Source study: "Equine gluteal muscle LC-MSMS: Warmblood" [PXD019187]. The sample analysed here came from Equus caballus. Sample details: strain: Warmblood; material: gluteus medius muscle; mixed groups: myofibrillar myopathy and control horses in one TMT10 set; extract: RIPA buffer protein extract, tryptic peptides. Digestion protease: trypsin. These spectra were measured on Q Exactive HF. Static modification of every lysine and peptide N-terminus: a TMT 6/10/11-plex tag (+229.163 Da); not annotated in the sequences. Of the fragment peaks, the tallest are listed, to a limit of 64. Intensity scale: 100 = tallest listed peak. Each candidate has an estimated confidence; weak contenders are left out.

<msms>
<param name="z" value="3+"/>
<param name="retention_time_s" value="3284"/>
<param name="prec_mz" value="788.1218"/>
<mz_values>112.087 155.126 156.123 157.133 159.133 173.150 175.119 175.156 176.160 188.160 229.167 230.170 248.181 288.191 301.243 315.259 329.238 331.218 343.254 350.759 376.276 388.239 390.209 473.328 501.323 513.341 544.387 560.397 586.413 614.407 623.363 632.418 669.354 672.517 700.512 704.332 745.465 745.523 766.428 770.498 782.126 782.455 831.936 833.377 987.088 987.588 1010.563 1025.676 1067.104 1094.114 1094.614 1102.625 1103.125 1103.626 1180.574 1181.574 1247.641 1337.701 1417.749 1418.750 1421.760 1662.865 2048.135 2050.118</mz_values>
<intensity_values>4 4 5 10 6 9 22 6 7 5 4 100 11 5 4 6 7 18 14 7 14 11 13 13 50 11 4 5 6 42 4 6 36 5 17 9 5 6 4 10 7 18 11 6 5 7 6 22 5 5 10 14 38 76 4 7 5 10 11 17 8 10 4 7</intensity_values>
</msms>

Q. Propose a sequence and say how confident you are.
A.
#1 LKPLDFKENAEQSR | 0.99

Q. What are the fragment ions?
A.
112.087,imm. R-NH3
175.119,y1
230.170,cleaved tag
315.259,a1
343.254,b1
350.759,b2 2+
390.209,y3
513.341,b5 2+
669.354,y9 2+
672.517,a2
700.512,b2
704.332,y6
782.126,prec-H2O 3+
782.455,prec-NH3 3+
831.936,y12 2+
833.377,y7
987.088,b11 2+
987.588,b11 2+ isotope
1010.563,y13 2+
1025.676,b5
1337.701,y9
1662.865,y12